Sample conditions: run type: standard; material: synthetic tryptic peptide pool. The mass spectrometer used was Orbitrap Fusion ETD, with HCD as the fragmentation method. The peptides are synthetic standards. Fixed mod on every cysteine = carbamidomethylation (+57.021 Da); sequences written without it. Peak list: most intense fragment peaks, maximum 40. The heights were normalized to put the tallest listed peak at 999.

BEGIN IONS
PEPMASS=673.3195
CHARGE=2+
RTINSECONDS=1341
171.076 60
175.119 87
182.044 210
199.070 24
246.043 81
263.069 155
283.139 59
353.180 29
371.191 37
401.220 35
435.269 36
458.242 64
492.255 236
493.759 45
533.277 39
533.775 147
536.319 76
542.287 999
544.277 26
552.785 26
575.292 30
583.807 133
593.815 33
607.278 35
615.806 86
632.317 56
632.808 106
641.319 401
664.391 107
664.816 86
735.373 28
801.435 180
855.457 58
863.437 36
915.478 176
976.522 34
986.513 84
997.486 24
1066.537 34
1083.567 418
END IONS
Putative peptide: DM(+15.99)PANHQTFLR
How sure: 0.99
Competing matches: none
Formula: C57H88N18O18S | Monoisotopic mass: 1344.6245 Da | Error: -0.0 ppm | Bonds covered: 8 of 10 | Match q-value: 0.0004 | Observed mass: 1344.624 Da | Stretches of unproven order: H6-Q7, F9-L10
Peak identities: [(175.119, "y1"), (199.070, "b2-CH4SO"), (263.069, "b2"), (283.139, "int. PAN"), (401.220, "y6²⁺"), (435.269, "y3"), (458.242, "y7²⁺"), (493.759, "y8²⁺"), (533.277, "y9-H2O²⁺"), (533.775, "y9-NH3²⁺"), (536.319, "y4"), (542.287, "y9²⁺"), (583.807, "y10-CH4SO²⁺"), (615.806, "y10²⁺"), (641.319, "precursor-CH4SO²⁺"), (801.435, "y6"), (915.478, "y7"), (986.513, "y8"), (1066.537, "y9-NH3"), (1083.567, "y9")]
Probable co-eluting peptide: EIQLQKDPGYR, charge 2, m/z 673.86; its peaks: b3 371.191, y4 492.255, y5 607.278, y6 735.373, b7 855.457, y7 863.437, y8 976.522